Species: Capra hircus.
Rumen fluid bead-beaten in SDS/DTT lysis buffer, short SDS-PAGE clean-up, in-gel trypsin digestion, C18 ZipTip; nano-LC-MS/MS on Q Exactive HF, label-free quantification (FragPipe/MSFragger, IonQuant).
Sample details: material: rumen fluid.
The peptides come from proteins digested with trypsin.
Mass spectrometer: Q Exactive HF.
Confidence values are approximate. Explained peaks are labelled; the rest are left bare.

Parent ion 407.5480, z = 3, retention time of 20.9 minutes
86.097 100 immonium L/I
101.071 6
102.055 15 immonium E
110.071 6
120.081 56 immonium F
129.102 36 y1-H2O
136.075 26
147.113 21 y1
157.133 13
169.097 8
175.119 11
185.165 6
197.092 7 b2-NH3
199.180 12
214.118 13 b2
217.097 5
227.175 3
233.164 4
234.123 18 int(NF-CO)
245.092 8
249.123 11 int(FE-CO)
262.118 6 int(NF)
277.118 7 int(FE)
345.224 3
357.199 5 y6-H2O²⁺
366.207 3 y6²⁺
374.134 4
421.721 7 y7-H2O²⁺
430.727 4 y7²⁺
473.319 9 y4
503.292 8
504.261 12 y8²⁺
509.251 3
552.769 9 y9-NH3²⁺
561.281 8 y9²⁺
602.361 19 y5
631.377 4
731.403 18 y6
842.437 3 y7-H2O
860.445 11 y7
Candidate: VNFEEEGLRK
P(correct): 99%
Modifications: none
Precursor mass error: +2.0 ppm
Share of listed intensity explained: 75%
Backbone bonds with an ion: 7 of 9
From protein: Lipocalin/cytosolic fatty-acid binding domain-containing protein (A0A8C2RSW1)
Protein positions: 122-131
Taxon: Capra hircus
Measured neutral mass: 1219.622 Da
Residues whose order the peaks leave open: G7-R9